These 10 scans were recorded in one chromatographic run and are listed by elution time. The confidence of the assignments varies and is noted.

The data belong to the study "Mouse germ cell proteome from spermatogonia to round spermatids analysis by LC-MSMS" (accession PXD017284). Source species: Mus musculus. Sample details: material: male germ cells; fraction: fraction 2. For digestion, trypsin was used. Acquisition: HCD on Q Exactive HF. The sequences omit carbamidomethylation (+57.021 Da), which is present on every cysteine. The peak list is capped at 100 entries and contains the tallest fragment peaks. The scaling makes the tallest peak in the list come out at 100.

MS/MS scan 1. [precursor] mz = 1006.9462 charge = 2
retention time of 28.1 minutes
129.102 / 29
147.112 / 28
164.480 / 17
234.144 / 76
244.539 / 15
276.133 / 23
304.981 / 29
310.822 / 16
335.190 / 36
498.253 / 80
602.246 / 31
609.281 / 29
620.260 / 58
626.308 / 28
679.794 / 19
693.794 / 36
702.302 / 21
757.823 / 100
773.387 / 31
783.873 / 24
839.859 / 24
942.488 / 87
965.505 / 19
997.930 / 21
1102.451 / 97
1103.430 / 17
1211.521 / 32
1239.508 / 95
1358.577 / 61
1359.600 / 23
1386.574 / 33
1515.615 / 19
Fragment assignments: 147.112 (y1), 234.144 (y2), 335.190 (y3), 498.253 (y4), 626.308 (y5), 773.387 (y6), 783.873 (y13++), 602.246 (b5), 1102.451 (b10), 1239.508 (b11), 620.260 (b11++), 1386.574 (b12), 693.794 (b12++), 757.823 (b13++), 129.102 (y1-H2O), 609.281 (y5-NH3), 1211.521 (a11), 1358.577 (a12), 997.930 (precursor-NH3++), 276.133 (internal-FQ)
Best match: SQDDRPMGSQHFQYTSK at M+1 (almost certain)
Modifications: none; Theoretical neutral mass: 2010.8854 Da; Intensity explained: 76%; Precursor neutral mass: 2011.878 Da (M+1 peak)

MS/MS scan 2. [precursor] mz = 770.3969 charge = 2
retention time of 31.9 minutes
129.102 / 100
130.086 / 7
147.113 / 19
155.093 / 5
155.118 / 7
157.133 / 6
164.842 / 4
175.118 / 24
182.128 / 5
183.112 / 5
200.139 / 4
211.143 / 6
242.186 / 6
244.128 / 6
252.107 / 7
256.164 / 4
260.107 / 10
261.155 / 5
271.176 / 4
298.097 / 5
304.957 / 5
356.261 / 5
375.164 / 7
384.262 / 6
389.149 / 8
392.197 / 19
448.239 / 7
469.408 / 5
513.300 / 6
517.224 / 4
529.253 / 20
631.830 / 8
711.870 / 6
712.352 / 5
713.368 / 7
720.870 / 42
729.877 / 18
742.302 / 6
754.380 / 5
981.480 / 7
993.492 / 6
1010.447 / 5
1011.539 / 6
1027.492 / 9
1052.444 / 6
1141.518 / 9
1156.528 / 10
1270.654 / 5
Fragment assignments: 147.113 (y1), 392.197 (y3), 529.253 (y4), 713.368 (y6), 1027.492 (y9), 1156.528 (y10), 200.139 (b2), 271.176 (b3), 384.262 (b4), 513.300 (b5), 1011.539 (b10), 631.830 (b12++), 129.102 (y1-H2O), 130.086 (y1-NH3), 375.164 (y3-NH3), 182.128 (b2-H2O), 183.112 (b2-NH3), 256.164 (internal-AAL)
Best match: KAALEAQN(deam)ALHNMK (highly likely)
Modifications: deamidation on N8; Theoretical neutral mass: 1538.7875 Da; Intensity explained: 50%; Precursor neutral mass: 1538.779 Da

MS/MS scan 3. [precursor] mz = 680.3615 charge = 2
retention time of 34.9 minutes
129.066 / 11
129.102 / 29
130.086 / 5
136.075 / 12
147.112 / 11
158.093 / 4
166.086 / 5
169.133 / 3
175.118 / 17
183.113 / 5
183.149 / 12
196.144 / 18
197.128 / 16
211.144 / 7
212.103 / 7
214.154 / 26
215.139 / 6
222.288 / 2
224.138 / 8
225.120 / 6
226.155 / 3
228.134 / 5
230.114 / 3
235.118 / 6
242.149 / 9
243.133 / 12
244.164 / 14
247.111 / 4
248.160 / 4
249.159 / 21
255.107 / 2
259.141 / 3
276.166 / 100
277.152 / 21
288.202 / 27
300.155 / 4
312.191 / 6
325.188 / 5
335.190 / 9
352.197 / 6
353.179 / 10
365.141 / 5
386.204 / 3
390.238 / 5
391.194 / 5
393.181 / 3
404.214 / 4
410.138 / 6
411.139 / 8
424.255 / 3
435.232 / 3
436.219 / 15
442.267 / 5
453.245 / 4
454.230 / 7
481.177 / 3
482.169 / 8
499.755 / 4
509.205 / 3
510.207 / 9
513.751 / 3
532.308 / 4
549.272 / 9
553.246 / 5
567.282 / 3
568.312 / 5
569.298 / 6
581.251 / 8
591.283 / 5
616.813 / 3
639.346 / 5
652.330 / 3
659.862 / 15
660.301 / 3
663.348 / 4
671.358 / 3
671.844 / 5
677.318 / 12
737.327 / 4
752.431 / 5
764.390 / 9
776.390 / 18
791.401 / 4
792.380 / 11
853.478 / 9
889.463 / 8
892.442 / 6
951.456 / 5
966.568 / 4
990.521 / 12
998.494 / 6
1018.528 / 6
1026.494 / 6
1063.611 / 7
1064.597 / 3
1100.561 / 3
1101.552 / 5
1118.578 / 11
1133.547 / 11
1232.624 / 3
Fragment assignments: 175.118 (y1), 276.166 (y2), 391.194 (y3), 677.318 (y6), 776.390 (y7), 889.463 (y8), 990.521 (y9), 1118.578 (y10), 242.149 (b2), 158.093 (y1-NH3), 259.141 (y2-NH3), 660.301 (y6-NH3), 1100.561 (y10-H2O), 1101.552 (y10-NH3), 224.138 (b2-H2O), 225.120 (b2-NH3), 352.197 (b3-H2O), 353.179 (b3-NH3), 453.245 (b4-H2O), 454.230 (b4-NH3), 214.154 (a2), 671.358 (precursor-H2O++), 671.844 (precursor-NH3++), 386.204 (internal-VQGT), 442.267 (internal-QTLV)
Best match: QIQTLVQGTN(deam)TR (almost certain)
Modifications: deamidation on N10; Theoretical neutral mass: 1358.7154 Da; Intensity explained: 35%; Precursor neutral mass: 1358.708 Da

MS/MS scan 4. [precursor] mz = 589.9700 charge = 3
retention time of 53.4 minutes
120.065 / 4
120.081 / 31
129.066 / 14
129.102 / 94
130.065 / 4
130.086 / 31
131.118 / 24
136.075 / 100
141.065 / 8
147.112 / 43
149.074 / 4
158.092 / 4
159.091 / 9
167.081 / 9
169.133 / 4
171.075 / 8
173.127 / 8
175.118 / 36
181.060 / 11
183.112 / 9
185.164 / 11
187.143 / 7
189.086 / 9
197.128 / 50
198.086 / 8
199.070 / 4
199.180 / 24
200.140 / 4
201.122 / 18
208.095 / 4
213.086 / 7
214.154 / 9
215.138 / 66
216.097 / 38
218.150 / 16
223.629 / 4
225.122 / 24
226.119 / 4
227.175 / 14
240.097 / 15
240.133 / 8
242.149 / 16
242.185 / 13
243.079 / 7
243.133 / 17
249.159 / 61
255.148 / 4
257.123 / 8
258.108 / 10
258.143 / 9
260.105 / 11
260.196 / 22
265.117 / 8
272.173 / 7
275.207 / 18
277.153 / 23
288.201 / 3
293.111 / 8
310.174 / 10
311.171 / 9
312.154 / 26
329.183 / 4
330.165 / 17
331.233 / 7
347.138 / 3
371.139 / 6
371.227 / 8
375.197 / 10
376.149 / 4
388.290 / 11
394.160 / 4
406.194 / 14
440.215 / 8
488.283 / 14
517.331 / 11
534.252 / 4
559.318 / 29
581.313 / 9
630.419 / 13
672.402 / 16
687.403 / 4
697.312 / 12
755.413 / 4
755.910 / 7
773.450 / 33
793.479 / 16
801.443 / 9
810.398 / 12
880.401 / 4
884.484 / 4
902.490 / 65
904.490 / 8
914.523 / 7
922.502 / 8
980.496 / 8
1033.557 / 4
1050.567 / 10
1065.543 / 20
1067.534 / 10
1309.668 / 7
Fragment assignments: 147.112 (y1), 275.207 (y2), 388.290 (y3), 517.331 (y4), 630.419 (y5), 793.479 (y6), 1309.668 (y10), 243.133 (b2), 330.165 (b3), 129.102 (y1-H2O), 130.086 (y1-NH3), 1033.557 (y8-NH3), 581.313 (y9-NH3++), 225.122 (b2-H2O), 312.154 (b3-H2O), 440.215 (b4-H2O), 215.138 (a2), 311.171 (internal-LSQ-H2O), 329.183 (internal-LSQ), 347.138 (internal-SQM), 371.227 (internal-ELK), 406.194 (internal-EYL), 534.252 (internal-QEYL), 136.075 (Y immonium)
Best match: ELSQMQQEYLELKK at M+1 (almost certain)
Modifications: none; Theoretical neutral mass: 1765.8920 Da; Intensity explained: 36%; Precursor neutral mass: 1766.888 Da (M+1 peak)

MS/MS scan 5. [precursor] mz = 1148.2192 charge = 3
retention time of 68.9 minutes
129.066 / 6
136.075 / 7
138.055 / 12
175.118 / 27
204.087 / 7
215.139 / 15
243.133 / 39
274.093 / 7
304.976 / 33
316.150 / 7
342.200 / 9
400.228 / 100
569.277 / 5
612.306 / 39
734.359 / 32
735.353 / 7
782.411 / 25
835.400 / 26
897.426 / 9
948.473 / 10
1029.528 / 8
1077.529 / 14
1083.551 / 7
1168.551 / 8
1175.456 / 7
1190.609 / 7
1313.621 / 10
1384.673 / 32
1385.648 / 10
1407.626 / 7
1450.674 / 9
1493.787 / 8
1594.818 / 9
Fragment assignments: 175.118 (y1), 400.228 (y3), 612.306 (y5), 782.411 (y7), 897.426 (y8), 1083.551 (y10), 1313.621 (y12), 1450.674 (y13), 243.133 (b2), 342.200 (b3), 215.139 (a2), 316.150 (internal-EVS)
Best match: LEVSSLAQTSSAVASSTDGSIHTESVDGIPDPQR at M+1 (highly likely)
Modifications: none; Theoretical neutral mass: 3440.6543 Da; Intensity explained: 53%; Precursor neutral mass: 3441.636 Da (M+1 peak)

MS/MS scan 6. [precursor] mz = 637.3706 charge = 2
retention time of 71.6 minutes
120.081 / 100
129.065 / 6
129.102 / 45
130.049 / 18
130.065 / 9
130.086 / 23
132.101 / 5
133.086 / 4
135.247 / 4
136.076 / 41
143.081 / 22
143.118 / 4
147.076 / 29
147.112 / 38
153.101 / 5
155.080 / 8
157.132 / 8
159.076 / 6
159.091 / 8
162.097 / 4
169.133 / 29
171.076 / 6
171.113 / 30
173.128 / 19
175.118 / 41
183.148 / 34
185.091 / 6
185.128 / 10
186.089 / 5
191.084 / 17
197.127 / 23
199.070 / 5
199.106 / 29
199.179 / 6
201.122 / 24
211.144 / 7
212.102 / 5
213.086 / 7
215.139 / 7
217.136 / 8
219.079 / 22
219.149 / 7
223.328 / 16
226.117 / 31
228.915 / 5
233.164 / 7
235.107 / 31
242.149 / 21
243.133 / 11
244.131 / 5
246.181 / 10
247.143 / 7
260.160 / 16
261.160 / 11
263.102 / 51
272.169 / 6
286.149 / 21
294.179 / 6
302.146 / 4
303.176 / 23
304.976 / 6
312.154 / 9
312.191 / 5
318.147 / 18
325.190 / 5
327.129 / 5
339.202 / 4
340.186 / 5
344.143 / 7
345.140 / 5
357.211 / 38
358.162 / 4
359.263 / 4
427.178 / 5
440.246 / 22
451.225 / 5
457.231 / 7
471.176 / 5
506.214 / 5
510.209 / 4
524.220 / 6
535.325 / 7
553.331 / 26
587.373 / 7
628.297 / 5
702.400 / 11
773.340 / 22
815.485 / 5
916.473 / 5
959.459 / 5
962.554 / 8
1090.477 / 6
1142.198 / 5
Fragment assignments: 147.112 (y1), 246.181 (y2), 359.263 (y3), 587.373 (y5), 702.400 (y6), 815.485 (y7), 962.554 (y8), 199.106 (b2), 312.191 (b3), 129.102 (y1-H2O), 130.086 (y1-NH3), 294.179 (b3-H2O), 171.113 (a2), 344.143 (internal-N(deam)EV), 358.162 (internal-LN(deam)E), 457.231 (internal-LN(deam)EV), 120.081 (F immonium)
Best match: TPIFLN(deam)EVLVK (highly likely)
Modifications: deamidation on N6; Theoretical neutral mass: 1272.7329 Da; Intensity explained: 26%; Precursor neutral mass: 1272.727 Da

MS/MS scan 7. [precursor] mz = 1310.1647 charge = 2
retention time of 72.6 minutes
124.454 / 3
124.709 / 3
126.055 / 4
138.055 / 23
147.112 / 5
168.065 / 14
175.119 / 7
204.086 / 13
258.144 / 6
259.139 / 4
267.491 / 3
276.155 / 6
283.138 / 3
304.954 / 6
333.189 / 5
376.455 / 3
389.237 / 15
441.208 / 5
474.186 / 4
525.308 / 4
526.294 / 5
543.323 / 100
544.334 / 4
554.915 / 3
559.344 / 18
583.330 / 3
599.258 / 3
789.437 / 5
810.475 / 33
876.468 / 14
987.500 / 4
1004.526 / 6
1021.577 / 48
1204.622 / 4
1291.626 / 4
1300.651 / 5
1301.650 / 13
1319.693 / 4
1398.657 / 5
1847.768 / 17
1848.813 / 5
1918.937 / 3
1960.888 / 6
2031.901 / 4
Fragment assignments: 147.112 (y1), 276.155 (y2), 389.237 (y3), 559.344 (y5), 789.437 (y7), 876.468 (y8), 1004.526 (y9), 258.144 (b3), 1300.651 (b12), 987.500 (y9-NH3), 1301.650 (y12-NH3), 283.138 (internal-GPQ)
Best match: LSGPQAFDKNEINSIQSTEGLLEK at M+1 (highly likely)
Modifications: none; Theoretical neutral mass: 2617.3235 Da; Intensity explained: 22%; Precursor neutral mass: 2618.315 Da (M+1 peak)

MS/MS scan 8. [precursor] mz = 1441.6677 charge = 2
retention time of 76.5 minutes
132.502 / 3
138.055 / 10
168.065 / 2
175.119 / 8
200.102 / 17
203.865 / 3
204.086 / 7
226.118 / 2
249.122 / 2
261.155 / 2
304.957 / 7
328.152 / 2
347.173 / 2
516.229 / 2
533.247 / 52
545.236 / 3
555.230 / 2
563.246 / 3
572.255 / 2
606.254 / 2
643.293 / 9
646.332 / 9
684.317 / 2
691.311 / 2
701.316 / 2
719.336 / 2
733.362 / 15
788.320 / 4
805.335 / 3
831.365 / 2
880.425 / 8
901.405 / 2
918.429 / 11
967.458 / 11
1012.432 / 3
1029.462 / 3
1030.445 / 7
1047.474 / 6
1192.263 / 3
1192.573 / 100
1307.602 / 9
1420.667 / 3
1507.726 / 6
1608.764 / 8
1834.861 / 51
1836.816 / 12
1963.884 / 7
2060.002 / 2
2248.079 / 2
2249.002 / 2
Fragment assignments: 175.119 (y1), 533.247 (y4), 646.332 (y5), 733.362 (y6), 880.425 (y7), 967.458 (y8), 1192.573 (y10), 1307.602 (y11), 1420.667 (y12), 1507.726 (y13), 1608.764 (y14), 1834.861 (y16), 1963.884 (y17), 2248.079 (y20), 200.102 (b2), 347.173 (b3), 563.246 (b5), 691.311 (b7), 805.335 (b8), 918.429 (b9), 1047.474 (b10), 516.229 (y4-NH3), 545.236 (b5-H2O), 788.320 (b8-NH3), 901.405 (b9-NH3), 1029.462 (b10-H2O), 1030.445 (b10-NH3), 226.118 (internal-PQ), 249.122 (internal-FT), 328.152 (internal-PET), 643.293 (internal-PETSLD)
Best match: AQFTDAGNLEPETSLDPQSFSLPTCR at M+1 (almost certain)
Modifications: only the fixed ones; Theoretical neutral mass: 2880.3236 Da; Intensity explained: 84%; Precursor neutral mass: 2881.321 Da (M+1 peak)

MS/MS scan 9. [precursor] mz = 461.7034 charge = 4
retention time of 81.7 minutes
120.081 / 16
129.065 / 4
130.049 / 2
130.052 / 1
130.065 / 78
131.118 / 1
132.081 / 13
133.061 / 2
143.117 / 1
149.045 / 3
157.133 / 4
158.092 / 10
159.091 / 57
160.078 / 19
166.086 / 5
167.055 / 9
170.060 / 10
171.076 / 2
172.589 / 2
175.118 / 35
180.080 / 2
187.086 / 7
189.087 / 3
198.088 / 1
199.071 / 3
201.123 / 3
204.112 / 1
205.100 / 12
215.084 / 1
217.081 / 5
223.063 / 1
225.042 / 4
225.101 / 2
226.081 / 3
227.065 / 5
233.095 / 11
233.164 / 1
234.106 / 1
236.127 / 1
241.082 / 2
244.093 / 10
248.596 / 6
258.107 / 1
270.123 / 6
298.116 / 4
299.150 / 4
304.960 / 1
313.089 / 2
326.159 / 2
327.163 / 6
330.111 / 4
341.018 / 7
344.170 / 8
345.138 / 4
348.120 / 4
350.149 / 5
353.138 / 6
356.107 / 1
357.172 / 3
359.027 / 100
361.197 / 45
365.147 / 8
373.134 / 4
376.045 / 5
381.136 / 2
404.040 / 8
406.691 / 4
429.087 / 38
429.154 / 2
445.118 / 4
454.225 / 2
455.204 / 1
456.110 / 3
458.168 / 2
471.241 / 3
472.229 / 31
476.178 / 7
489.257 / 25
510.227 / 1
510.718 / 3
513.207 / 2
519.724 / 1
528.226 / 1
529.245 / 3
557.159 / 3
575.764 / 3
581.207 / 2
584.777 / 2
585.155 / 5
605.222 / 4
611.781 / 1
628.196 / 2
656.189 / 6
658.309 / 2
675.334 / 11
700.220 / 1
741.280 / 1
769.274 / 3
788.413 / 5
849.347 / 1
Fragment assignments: 175.118 (y1), 361.197 (y2), 489.257 (y3), 675.334 (y4), 788.413 (y5), 528.226 (y7++), 584.777 (y8++), 233.095 (b2), 348.120 (b3), 476.178 (b4), 605.222 (b5), 158.092 (y1-NH3), 344.170 (y2-NH3), 172.589 (y2-NH3++), 471.241 (y3-H2O), 472.229 (y3-NH3), 658.309 (y4-NH3), 455.204 (y6-H2O++), 519.724 (y7-NH3++), 575.764 (y8-H2O++), 611.781 (y9-NH3++), 215.084 (b2-H2O), 330.111 (b3-H2O), 458.168 (b4-H2O), 205.100 (a2), 345.138 (internal-TDQ), 373.134 (internal-DQE), 381.136 (internal-IQD(al)), 159.091 (W immonium)
Best match: MTDQEAIQDLWQWR with an aluminium ion in place of three protons (+23.958 Da) (unlocalised) (highly likely)
Precursor neutral mass: 1842.784 Da

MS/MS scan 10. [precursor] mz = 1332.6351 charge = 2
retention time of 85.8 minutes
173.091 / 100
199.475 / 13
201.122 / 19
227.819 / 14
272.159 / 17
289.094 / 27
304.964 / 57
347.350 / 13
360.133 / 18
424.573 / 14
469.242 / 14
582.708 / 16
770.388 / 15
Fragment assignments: 173.091 (y2), 201.122 (b2), 272.159 (b3), 770.388 (b7), 289.094 (internal-CQ), 360.133 (internal-ACQ)
Best match: SLACQPISFAGFGAEQEDLEGLGLGP at M+1 (about even)
Precursor neutral mass: 2663.256 Da (M+1 peak)